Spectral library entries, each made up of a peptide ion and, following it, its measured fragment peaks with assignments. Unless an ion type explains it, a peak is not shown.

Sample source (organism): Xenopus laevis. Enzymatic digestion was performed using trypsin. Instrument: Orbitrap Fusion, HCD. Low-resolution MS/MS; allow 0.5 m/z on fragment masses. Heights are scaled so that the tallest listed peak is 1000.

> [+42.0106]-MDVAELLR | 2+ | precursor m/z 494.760
145.99;239 <a1>, 174.01;321 <b1>
175.09;242 <y1>, 288.24;99 <y2>
289.12;217 <b2>, 360.11;65 <a3>
388.14;99 <b3>, 401.34;160 <y3>
402.20;43 <y3 isotope>, 459.12;48 <b4>
513.27;29 <y4-NH3>, 530.20;186 <y4>
584.30;36 <y5-NH3>, 601.31;1000 <y5>
602.27;368 <y5 isotope>, 700.43;163 <y6>
815.41;376 <y7>, 816.43;245 <y7 isotope>
Estimated probability: 99%

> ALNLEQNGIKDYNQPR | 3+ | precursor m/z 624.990
136.07;208 <imm(Y)>, 157.07;1000 <y1-H2O or a2>
175.13;253 <y1>, 185.20;262 <b2>
272.20;191 <y2>, 299.32;291 <b3>
400.28;198 <y3>, 514.29;162 <y4>
598.84;116 <b11(2+)>, 603.08;294 <y10(2+)>
677.36;270 <y5>, 722.51;245 <y12-H2O(2+)>
792.36;411 <y6>, 845.16;824 <y14(2+)>
920.35;372 <y7>, 921.43;183 <y7 isotope>
1033.43;115 <y8>, 1090.60;125 <y9>
1091.61;92 <y9 isotope>, 1187.73;45 <y10-NH3>
1204.50;131 <y10>, 1205.61;93 <y10 isotope>
1461.61;49 <y12>
Estimated probability: 99%

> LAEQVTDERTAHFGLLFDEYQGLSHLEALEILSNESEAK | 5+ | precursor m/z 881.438
129.06;109 <y1-H2O>, 136.12;176 <imm(Y)>
185.17;224 <b2>, 201.05;113 <y2-NH3>
218.12;136 <y2>, 314.17;139 <b3>
434.20;152 <y4>, 439.33;127 <y8(2+)>
442.11;120 <b4>, 625.23;138 <b6-NH3>
642.23;120 <b6>, 676.45;196 <b12(2+)>
677.19;269 <y6>, 764.34;759 <y7>
765.28;438 <y7 isotope>, 835.22;713 <b15(2+)>
877.34;508 <y8>, 990.54;277 <y9>
1034.66;944 <y19(2+)>, 1064.03;270 <y28(3+)>
1139.03;1000 <b30(3+)>, 1232.80;243 <b21(2+) or y11>
1308.66;131 <b23-H2O(2+)>, 1361.55;103 <b24(2+)>
1430.79;111 <y38(3+)>
Estimated probability: 98%

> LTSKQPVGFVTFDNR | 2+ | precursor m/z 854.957
175.17;56 <y1>, 187.20;39 <a2>
272.16;97 <y2-NH3>, 284.14;49 <b3-H2O>
289.13;169 <y2>, 412.33;33 <b4-H2O>
430.28;100 <b4>, 431.29;38 <b4 isotope>
540.30;153 <b5-H2O>, 558.28;388 <b5>
559.24;88 <b5 isotope>, 631.50;85 <y11-H2O(2+)>
652.25;62 <y5>, 751.33;51 <y6>
754.36;41 <b7>, 941.55;59 <b9-NH3>
955.42;142 <y8>, 956.44;72 <y8 isotope>
1054.45;51 <y9>, 1134.62;33 <y10-NH3>
1151.54;1000 <y10>, 1152.52;722 <y10 isotope>
1262.60;104 <y11-NH3>, 1263.68;54 <y11-NH3 isotope>
1279.63;181 <y11>, 1280.59;116 <y11 isotope>
Estimated probability: 99%

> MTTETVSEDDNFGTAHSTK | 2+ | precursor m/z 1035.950
231.15;283 <y2-NH3>, 316.08;370 <b3-H2O>
335.15;144 <y3>, 472.16;281 <y4>
546.17;340 <b5-H2O>, 564.22;255 <b5>
645.22;297 <b6-H2O>, 848.57;233 <y8>
962.33;276 <y9>, 963.37;144 <y9 isotope>
1077.57;244 <y10>, 1192.50;569 <y11>
1193.43;123 <y11 isotope>, 1321.60;301 <y12>
1391.55;349 <y13-NH3>, 1408.62;1000 <y13>
1409.66;660 <y13 isotope>, 1590.73;137 <y15-H2O>
Estimated probability: 99%